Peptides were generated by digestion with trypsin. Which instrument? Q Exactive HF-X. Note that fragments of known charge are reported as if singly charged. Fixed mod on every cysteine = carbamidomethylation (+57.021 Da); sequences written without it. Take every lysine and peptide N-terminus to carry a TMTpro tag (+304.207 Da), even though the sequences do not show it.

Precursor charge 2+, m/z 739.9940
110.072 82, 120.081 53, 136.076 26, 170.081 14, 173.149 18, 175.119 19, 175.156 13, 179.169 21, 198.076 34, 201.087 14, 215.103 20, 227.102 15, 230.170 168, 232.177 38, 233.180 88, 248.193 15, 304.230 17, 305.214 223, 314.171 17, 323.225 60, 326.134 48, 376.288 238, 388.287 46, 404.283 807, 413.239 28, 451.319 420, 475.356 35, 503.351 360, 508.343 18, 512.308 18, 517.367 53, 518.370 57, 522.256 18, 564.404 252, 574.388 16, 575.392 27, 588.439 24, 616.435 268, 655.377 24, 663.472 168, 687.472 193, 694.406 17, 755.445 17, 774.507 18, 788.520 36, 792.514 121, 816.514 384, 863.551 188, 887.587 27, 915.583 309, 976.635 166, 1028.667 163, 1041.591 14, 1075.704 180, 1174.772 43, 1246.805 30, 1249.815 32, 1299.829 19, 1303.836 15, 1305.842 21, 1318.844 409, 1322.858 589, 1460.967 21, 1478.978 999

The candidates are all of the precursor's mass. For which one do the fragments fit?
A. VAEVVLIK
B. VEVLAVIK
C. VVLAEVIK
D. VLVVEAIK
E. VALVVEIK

Option: C; peptide: VVLAEVIK.

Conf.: 99%
Peaks accounted for:
451.319  y(1) +K
564.404  y(2) +I
663.472  y(3) +V
792.514  y(4) +E
863.551  y(5) +A
976.635  y(6) +L
1075.704  y(7) +V
404.283  b(1) +V
503.351  b(2) +V
616.435  b(3) +L
687.472  b(4) +A
816.514  b(5) +E
915.583  b(6) +V
1028.667  b(7) +I
774.507  y(4)-H2O
376.288  a(1)
475.356  a(2)
588.439  a(3)
788.520  a(5)
887.587  a(6)
1478.978  precursor
201.087  AE internal
314.171  LAE internal
413.239  VLAE internal
305.214  whole tag